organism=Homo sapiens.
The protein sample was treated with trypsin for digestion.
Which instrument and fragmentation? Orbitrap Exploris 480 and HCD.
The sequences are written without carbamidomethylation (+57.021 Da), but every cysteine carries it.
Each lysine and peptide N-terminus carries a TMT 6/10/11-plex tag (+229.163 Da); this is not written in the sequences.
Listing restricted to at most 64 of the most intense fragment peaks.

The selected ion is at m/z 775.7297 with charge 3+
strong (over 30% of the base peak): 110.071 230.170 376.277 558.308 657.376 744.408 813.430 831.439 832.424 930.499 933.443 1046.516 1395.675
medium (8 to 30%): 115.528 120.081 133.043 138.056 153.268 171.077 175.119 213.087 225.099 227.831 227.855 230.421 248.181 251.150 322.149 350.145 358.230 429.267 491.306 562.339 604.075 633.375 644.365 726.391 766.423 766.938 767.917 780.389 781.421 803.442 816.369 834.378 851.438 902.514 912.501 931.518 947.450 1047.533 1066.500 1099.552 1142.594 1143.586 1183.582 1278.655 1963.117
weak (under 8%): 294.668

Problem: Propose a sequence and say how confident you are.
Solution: QAEVSSVPDHLTSCVRPDV - 99%

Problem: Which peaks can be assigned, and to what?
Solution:
* 110.07 = immonium H
* 133.04 = immonium C(cam)
* 213.09 = internal-PD
* 230.17 = whole tag
* 251.15 = internal-HL
* 350.15 = internal-PDH
* 358.23 = b1
* 429.27 = b2
* 558.31 = b3
* 657.38 = b4
* 726.39 = b5-H2O
* 744.41 = b5
* 803.44 = a6
* 813.43 = b6-H2O
* 831.44 = b6
* 902.51 = a7
* 912.50 = b7-H2O
* 930.50 = b7
* 933.44 = y8
* 1046.52 = y9
* 1142.59 = b9
* 1183.58 = y10
* 1395.68 = y12

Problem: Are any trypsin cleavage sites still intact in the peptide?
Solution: None were missed.

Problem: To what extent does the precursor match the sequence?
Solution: The theoretical value, m/z 775.7284, yields a relative error of +1.7 ppm.